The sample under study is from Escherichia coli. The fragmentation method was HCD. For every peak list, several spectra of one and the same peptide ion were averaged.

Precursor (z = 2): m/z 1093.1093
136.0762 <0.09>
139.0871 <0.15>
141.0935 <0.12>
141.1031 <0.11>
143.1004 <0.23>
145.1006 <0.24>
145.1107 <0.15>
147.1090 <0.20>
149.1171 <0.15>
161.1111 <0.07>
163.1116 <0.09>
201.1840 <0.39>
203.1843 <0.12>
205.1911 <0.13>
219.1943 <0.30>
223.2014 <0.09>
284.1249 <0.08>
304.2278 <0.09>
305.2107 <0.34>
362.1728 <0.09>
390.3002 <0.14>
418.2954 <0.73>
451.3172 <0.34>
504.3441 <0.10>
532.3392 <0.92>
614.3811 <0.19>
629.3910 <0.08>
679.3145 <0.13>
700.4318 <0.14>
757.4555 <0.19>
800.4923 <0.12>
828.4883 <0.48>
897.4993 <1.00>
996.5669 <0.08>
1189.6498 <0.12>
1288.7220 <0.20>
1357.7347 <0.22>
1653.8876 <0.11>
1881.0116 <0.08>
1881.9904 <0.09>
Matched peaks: 451.3172 y1, 614.3811 y2, 897.4993 y5, 996.5669 y6, 1357.7347 y9, 1653.8876 y13, 418.2954 b1, 532.3392 b2, 629.3910 b3, 700.4318 b4, 757.4555 b5, 828.4883 b6, 1189.6498 b9, 1288.7220 b10, 390.3002 a1, 504.3441 a2, 800.4923 a6, 284.1249 PGE internal, 362.1728 PTY internal, 136.0762 imm. Y, 305.2107 intact tag
Ranking: {"[iTRAQ8plex]-INPAGAPTYVPGEYK[iTRAQ8plex]": "secure"}
Modified residues: an iTRAQ 8-plex tag on the N-terminus and an iTRAQ 8-plex tag on K15; Chemical formula: C87[13C]14H157N23[15N]2O28; Monoisotopic mass: 2184.2040 Da; Intensity explained: 66%; Bonds covered: 10 of 14